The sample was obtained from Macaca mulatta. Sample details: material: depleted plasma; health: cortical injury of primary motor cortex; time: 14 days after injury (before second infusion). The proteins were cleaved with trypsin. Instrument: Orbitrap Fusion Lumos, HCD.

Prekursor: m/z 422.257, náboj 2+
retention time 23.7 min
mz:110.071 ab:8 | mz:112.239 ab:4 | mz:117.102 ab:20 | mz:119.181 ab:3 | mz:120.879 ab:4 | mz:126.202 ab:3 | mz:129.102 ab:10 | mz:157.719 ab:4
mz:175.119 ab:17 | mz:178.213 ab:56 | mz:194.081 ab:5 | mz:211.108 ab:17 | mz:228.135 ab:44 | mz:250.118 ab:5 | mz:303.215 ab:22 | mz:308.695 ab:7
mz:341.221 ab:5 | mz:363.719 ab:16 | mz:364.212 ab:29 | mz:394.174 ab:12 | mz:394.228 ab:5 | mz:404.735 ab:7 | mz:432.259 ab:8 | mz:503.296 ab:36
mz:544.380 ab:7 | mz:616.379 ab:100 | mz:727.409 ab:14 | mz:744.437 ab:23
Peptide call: VQLAEKR [99%]
Modifications: none
Explained intensity: 69%
Bonds covered: 6 of 6
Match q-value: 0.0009
Precursor neutral mass: 842.499 Da
Peptide ends: one end was not made by the enzyme
Order taken from the database: none
What each peak is:
* 175.119 = y1
* 211.108 = b2-NH3
* 228.135 = b2
* 303.215 = y2
* 308.695 = y5++
* 341.221 = b3
* 363.719 = y6-H2O++
* 364.212 = y6-NH3++
* 432.259 = y3
* 503.296 = y4
* 616.379 = y5
* 727.409 = y6-NH3
* 744.437 = y6